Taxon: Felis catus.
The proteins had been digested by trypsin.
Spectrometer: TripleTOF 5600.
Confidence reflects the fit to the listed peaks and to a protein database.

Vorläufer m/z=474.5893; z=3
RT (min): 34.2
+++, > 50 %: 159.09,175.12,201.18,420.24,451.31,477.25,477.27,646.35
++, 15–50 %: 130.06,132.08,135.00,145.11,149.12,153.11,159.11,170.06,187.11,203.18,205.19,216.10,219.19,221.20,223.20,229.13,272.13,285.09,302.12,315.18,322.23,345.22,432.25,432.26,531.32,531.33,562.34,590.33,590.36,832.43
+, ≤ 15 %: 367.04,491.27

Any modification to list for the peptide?
Modified: yes (an iTRAQ 8-plex tag on the N-terminus).

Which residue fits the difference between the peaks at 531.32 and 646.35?
The gap comes to 115.03. The residue that fits is aspartate (D), residue mass 115.03.

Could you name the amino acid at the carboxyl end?
Arginine (R).

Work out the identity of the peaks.
175.12: y1 +R, 345.22: y3 +VA, 432.26: y4 +S, 531.32: y5 +V, 646.35: y6 +D, 832.43: y7 +W, 420.24: b1 +(+304.21)-D, 477.27: b2 +G, 229.13: y2-NH3, 562.34: a3, 159.11: internal VS-CO, 187.11: internal VS, 302.12: internal WD, 159.09: imm. W

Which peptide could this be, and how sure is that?
(+304.21)-DGIWDVSVAR, 99%

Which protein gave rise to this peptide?
WD repeat-containing protein 37 (WDR37, A0ABI7YR18), residues 246 to 255.

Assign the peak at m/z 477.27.
What appears at m/z 477.27 is b2, namely the first 2 residues (DG), charge 1+.

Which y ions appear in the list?
y1, y3, y4, y5, y6 and y7.

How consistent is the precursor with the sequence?
-11.0 ppm, based on a calculated m/z of 474.5945.